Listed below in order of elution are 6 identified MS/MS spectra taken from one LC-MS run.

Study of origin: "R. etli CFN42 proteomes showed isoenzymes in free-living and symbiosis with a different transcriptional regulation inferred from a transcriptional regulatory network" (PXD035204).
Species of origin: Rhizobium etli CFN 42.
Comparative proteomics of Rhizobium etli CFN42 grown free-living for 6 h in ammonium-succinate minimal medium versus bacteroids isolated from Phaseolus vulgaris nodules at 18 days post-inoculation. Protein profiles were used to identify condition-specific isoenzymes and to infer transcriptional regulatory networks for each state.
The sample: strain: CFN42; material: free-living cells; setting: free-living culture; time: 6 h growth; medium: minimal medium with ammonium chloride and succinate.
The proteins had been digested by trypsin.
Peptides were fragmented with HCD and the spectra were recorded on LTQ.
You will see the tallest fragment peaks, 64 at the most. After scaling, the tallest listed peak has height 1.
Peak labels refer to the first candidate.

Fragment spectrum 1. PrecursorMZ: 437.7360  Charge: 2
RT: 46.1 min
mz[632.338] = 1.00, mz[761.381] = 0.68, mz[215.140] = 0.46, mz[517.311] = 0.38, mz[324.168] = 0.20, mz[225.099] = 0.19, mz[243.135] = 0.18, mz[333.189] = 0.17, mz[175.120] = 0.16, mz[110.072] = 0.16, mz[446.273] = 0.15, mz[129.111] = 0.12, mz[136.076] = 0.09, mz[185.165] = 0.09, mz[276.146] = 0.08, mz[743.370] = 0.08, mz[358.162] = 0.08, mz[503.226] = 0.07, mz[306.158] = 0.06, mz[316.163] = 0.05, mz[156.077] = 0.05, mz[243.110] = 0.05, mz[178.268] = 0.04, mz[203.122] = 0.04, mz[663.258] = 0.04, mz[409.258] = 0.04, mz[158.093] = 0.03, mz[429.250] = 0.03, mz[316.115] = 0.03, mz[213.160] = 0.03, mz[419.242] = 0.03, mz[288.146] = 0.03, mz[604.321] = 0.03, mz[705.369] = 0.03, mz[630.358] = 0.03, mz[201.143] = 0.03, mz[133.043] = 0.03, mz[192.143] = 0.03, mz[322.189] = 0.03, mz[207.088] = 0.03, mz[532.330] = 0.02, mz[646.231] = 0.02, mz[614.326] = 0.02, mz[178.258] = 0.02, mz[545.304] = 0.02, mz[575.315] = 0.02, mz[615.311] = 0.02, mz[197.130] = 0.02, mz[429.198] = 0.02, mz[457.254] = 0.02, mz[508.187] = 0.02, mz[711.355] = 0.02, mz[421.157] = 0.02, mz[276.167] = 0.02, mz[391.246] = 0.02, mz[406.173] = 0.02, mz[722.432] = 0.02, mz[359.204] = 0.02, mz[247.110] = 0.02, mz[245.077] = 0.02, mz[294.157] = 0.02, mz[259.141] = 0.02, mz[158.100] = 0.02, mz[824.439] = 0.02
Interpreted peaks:
- y1-NH3+, 158.093
- y1+, 175.120
- a2+, 215.140
- b2+, 243.135
- int(ED), 245.077
- y2-NH3+, 259.141
- y2+, 276.167
- int(EDA), 316.115
- y3-NH3+, 316.163
- y3+, 333.189
- b3+, 358.162
- b4+, 429.198
- y4-NH3+, 429.250
- y4+, 446.273
- y5+, 517.311
- y6-H2O+, 614.326
- y6-NH3+, 615.311
- y6+, 632.338
- y7-H2O+, 743.370
- y7+, 761.381
Candidates:
- IEDALGTR | very high

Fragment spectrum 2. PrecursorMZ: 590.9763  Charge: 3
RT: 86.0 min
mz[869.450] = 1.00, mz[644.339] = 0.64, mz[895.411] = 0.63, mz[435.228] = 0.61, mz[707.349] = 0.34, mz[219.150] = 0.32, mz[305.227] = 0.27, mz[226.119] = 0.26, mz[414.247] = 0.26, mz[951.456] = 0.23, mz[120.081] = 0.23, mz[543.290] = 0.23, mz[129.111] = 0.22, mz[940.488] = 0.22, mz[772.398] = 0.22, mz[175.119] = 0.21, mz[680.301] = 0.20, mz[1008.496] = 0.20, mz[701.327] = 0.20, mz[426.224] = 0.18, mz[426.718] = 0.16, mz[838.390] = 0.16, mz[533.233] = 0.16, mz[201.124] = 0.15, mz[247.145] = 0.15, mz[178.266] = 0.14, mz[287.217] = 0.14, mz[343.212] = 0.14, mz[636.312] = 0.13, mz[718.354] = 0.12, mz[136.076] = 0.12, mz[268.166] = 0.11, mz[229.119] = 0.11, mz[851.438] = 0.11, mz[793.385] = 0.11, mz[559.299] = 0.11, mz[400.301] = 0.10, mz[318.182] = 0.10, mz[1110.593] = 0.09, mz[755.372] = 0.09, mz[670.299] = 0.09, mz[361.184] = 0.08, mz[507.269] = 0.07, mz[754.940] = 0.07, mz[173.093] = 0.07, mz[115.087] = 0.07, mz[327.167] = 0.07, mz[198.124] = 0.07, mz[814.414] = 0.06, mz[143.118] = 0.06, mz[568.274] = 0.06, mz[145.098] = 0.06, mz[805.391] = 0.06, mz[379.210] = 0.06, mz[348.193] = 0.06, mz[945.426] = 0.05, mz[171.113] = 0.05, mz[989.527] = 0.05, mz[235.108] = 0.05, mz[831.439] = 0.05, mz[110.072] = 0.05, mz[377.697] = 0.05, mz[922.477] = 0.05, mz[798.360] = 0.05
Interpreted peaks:
- imm(F), 120.081
- int(VA-CO), 143.118
- int(VA), 171.113
- y1+, 175.119
- int(PQ-CO), 198.124
- a2+, 219.150
- int(PQ), 226.119
- b2+, 247.145
- b3+, 318.182
- int(PQT), 327.167
- y3+, 343.212
- y7-H2O++, 377.697
- y4+, 414.247
- y8-H2O++, 426.224
- y8-NH3++, 426.718
- y8++, 435.228
- y5+, 543.290
- y6+, 644.339
- b8-NH3+, 701.327
- b8+, 718.354
- y7-NH3+, 755.372
- y7+, 772.398
- b9-NH3+, 814.414
- b9+, 831.439
- y8-H2O+, 851.438
- y8+, 869.450
- y9-H2O+, 922.477
- y9+, 940.488
- y11+, 1110.593
Candidates:
- FVAANSAGIAPQTEAPAR | very high

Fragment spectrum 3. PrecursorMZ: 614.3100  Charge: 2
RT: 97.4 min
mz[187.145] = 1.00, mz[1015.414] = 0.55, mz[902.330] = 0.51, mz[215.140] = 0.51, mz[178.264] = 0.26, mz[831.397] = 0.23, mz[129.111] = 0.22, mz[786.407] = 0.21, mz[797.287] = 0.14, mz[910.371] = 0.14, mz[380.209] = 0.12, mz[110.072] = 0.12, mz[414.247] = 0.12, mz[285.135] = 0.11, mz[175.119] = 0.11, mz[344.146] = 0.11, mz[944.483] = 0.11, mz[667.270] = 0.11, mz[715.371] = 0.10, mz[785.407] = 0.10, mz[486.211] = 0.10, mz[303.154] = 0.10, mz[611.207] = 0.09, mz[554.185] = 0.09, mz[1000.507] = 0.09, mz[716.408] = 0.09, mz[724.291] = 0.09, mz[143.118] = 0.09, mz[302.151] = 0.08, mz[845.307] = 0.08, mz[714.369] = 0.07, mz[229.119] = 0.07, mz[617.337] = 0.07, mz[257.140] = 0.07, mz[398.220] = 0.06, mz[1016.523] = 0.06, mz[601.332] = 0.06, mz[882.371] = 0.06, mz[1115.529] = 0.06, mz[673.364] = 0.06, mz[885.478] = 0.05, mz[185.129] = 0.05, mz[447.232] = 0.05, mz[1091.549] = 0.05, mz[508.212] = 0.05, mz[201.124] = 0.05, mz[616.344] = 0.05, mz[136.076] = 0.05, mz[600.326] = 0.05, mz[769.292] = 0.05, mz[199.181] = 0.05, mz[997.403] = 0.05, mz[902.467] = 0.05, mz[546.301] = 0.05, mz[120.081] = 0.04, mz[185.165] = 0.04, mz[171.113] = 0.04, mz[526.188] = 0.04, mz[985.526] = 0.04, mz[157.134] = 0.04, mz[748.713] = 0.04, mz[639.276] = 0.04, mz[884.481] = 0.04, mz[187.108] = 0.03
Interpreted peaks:
- y1+, 175.119
- a2+, 201.124
- b2+, 229.119
- b3+, 344.146
- y4+, 414.247
- y5+, 600.326
- y6+, 714.369
- y7+, 785.407
- y8+, 884.481
Candidates:
- LDDVANWPAAR | high

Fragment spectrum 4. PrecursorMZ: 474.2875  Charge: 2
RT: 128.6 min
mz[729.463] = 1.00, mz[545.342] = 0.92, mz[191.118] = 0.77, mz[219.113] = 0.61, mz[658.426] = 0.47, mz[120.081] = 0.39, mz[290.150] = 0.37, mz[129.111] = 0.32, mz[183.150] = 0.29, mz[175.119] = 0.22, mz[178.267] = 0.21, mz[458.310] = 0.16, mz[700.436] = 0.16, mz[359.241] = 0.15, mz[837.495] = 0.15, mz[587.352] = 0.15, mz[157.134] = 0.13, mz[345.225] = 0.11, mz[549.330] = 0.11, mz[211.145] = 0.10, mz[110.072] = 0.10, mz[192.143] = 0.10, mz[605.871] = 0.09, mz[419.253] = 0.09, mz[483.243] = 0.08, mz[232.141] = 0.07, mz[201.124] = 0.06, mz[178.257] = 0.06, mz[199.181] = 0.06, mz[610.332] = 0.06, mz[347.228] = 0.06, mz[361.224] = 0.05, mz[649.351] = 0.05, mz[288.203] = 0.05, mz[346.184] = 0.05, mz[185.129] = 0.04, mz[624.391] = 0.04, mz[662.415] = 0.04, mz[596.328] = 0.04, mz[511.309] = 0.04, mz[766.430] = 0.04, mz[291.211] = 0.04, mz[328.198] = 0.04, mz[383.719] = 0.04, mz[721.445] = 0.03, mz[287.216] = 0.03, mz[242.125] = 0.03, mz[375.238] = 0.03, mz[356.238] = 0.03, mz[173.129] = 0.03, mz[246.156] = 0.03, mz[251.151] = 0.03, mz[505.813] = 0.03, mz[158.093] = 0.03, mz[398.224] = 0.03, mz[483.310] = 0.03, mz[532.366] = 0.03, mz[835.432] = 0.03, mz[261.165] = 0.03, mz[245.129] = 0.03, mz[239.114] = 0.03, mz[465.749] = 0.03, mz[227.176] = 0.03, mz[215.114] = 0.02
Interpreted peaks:
- imm(F), 120.081
- int(AI-CO), 157.134
- y1-NH3+, 158.093
- int(IS-CO), 173.129
- y1+, 175.119
- int(AI), 185.129
- a2+, 191.118
- int(LI-CO), 199.181
- int(IS), 201.124
- y2-NH3+, 215.114
- b2+, 219.113
- int(LI), 227.176
- y2+, 232.141
- b3+, 290.150
- y3-NH3+, 328.198
- y3+, 345.225
- y4+, 458.310
- y5+, 545.342
- y6+, 658.426
- y7+, 729.463
Candidates:
- AFAISLIGR | very high

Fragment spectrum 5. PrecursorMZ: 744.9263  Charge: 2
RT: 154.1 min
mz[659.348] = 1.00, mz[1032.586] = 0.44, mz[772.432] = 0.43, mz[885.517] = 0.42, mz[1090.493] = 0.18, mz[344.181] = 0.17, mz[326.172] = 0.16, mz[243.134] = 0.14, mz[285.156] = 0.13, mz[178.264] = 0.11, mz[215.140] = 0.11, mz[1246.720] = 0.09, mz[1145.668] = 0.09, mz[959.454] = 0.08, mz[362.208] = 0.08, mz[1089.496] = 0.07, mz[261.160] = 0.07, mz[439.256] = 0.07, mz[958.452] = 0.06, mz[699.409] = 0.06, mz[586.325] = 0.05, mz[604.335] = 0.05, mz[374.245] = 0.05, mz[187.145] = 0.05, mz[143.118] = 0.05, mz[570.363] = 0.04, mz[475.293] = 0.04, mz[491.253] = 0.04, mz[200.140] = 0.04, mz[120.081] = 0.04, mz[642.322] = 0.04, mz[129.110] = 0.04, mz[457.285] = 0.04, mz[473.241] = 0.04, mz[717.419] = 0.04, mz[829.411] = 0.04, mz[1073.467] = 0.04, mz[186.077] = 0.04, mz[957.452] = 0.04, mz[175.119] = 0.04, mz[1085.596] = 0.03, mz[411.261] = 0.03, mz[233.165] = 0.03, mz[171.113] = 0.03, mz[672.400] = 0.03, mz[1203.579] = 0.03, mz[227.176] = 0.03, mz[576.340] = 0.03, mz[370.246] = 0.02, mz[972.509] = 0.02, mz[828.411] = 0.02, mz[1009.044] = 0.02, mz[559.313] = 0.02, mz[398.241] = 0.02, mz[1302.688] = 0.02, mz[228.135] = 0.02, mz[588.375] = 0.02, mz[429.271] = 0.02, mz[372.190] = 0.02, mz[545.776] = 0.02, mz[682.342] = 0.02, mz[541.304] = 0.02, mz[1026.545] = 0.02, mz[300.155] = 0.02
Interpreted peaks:
- imm(F), 120.081
- y1+, 175.119
- a2+, 215.140
- int(LL), 227.176
- int(LF-CO), 233.165
- b2+, 243.134
- int(LF), 261.160
- b3-H2O+, 326.172
- b3+, 344.181
- int(TLF), 362.208
- int(LFL), 374.245
- b4-H2O+, 439.256
- int(TLFL), 475.293
- int(ETLF), 491.253
- a5+, 576.340
- b5-H2O+, 586.325
- b5+, 604.335
- y6-NH3+, 642.322
- y6+, 659.348
- b6-H2O+, 699.409
- b6+, 717.419
- y7+, 772.432
- y8+, 885.517
- y9+, 1032.586
- y10+, 1145.668
- y11+, 1246.720
Candidates:
- LETLFLLPASQTR | very high

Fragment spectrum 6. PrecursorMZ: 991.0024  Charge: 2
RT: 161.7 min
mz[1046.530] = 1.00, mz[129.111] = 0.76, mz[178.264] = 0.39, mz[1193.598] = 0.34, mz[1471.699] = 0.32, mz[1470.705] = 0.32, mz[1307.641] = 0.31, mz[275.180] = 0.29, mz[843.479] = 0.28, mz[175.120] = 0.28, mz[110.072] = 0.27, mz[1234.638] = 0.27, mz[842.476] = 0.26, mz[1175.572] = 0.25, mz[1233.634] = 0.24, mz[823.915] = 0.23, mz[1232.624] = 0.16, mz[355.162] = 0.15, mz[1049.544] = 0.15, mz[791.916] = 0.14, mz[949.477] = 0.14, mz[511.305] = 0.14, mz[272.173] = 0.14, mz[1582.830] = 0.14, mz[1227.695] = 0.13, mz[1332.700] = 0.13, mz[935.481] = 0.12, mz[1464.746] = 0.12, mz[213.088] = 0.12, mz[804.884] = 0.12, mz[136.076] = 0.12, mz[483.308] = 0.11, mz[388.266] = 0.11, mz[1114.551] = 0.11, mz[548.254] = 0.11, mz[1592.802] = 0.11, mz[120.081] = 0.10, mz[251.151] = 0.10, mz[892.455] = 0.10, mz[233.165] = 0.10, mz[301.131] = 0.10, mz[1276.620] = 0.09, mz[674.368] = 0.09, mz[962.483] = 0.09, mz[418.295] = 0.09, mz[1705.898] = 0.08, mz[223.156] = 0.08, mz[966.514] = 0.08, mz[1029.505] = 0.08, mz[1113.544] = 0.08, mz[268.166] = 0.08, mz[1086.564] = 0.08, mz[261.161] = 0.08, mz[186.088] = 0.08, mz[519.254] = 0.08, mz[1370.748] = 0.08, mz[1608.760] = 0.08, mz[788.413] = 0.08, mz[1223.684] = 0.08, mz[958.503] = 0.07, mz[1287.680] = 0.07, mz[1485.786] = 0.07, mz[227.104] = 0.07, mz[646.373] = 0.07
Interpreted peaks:
- imm(H), 110.072
- imm(F), 120.081
- imm(Y), 136.076
- y1+, 175.120
- a2+, 233.165
- b2+, 261.161
- a4+, 483.308
- b4+, 511.305
- y5+, 519.254
- a5+, 646.373
- b5+, 674.368
- b6+, 788.413
- b7+, 935.481
- y9+, 949.477
- y10-NH3+, 1029.505
- y10+, 1046.530
- y11+, 1193.598
- y12+, 1307.641
- y13+, 1470.705
- y13+ isotope, 1471.699
Candidates:
- FLLHYNFPPFSVGETGR | very high